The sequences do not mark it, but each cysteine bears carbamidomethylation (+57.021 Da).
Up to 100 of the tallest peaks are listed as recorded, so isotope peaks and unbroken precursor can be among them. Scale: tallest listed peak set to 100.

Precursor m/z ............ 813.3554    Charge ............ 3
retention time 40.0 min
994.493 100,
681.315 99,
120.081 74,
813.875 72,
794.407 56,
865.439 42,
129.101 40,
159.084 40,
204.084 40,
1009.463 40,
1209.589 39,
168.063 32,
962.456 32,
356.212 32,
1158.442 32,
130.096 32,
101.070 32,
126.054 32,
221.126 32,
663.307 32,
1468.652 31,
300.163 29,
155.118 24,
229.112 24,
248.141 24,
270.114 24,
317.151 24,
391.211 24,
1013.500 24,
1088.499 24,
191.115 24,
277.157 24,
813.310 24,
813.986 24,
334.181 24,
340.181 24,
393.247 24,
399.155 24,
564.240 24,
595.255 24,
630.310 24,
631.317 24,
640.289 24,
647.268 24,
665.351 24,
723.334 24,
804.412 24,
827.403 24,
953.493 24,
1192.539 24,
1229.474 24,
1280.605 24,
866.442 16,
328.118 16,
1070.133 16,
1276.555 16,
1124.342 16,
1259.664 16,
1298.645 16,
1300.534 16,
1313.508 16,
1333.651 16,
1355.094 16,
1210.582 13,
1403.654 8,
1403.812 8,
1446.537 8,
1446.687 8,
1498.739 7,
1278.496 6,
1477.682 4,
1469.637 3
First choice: YVQACDYEEASQEAIEETFR
P(correct): 90%
Also possible: none found
Chemical formula: C104H152N26O40S
Calculated mass: 2437.0380 Da
Intensity explained: 31%
Bonds covered: 6 of 19
Protein match: Cofilin (A0A1Z5KXA0)
Position in protein: 125-144
Species: Ornithodoros moubata
Labelled peaks:
m/z 101.070: Q immonium
m/z 120.081: F immonium
m/z 663.307: y5-H2O
m/z 681.315: y5
m/z 794.407: y6
m/z 865.439: y7
m/z 866.442: y7 13C
m/z 994.493: y8
m/z 1158.442: b9
m/z 1192.539: y10-NH3
m/z 1209.589: y10
m/z 1210.582: y10 13C
m/z 1229.474: b10
m/z 1280.605: y11

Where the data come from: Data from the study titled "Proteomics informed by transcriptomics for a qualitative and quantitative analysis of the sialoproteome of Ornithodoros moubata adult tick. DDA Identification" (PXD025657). Origin (species): Ornithodoros moubata. Saliva of adult Ornithodoros moubata ticks was analysed separately for females and males to characterise the salivary proteome. Three biological replicate saliva pools per sex were run by label-free DDA LC-MS/MS. The sample: material: saliva; time: adult. Digestion: trypsin. Tandem mass spectra were obtained on TripleTOF 6600.